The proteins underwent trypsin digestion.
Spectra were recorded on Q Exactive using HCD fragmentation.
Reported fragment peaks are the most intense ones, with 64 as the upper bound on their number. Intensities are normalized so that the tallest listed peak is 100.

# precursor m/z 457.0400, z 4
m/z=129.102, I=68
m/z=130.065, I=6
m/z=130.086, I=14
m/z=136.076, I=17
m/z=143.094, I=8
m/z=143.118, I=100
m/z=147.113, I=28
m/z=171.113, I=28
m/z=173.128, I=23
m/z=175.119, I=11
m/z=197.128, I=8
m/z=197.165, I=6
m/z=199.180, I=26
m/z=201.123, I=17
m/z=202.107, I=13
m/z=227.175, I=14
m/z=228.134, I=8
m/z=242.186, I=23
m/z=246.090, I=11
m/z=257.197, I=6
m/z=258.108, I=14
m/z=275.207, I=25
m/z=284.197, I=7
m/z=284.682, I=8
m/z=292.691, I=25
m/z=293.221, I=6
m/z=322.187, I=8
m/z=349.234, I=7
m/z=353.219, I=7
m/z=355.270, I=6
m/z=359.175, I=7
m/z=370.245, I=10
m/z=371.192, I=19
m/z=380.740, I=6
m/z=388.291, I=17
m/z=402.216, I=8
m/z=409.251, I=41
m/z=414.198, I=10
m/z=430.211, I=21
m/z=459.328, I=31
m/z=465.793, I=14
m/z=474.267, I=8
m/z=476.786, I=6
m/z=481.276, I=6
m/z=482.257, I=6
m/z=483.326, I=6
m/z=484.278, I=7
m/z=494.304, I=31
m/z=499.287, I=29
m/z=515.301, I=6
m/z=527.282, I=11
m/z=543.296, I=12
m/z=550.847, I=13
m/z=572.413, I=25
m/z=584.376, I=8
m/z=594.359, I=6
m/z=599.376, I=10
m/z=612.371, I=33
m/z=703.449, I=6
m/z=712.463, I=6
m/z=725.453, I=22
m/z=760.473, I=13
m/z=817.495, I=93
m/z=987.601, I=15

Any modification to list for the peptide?
None.

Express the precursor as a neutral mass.
1824.131 Da, found by subtracting 1.00728 from the m/z and multiplying the difference by 4.

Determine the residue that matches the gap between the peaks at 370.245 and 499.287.
The separation is 129.042, consistent with glutamate (E) at residue mass 129.043.

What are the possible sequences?
#1 LKQEILLGIGGMLALKK (firm)

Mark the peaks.
y1-H2O = 129.102 | y1-NH3 = 130.086 | internal-LG-CO = 143.118 | y1 = 147.113 | internal-LG = 171.113 | internal-IL-CO = 199.180 | internal-IL = 227.175 | internal-GIG = 228.134 | b2 = 242.186 | internal-GGM = 246.090 | y2-H2O = 257.197 | internal-QE = 258.108 | y2 = 275.207 | internal-LLG = 284.197 | b3-NH3 = 353.219 | internal-IGGM = 359.175 | b3 = 370.245 | internal-QEI = 371.192 | y7++ = 380.740 | y3 = 388.291 | y8++ = 409.251 | y4 = 459.328 | y9++ = 465.793 | b4-H2O = 481.276 | b4-NH3 = 482.257 | internal-QEIL = 484.278 | y10++ = 494.304 | b4 = 499.287 | y11++ = 550.847 | y5 = 572.413 | a5 = 584.376 | b5-H2O = 594.359 | b5 = 612.371 | y6 = 703.449 | b6 = 725.453 | y7 = 760.473 | y8 = 817.495 | y10 = 987.601

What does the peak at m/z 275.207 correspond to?
The ion at m/z 275.207 is y2, corresponding to the last 2 residues (KK), charge 1+.

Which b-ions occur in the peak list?
b2, b3, b4, b5 and b6.

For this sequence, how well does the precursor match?
Taking 457.0390 as the calculated m/z, the error equals +2.1 ppm.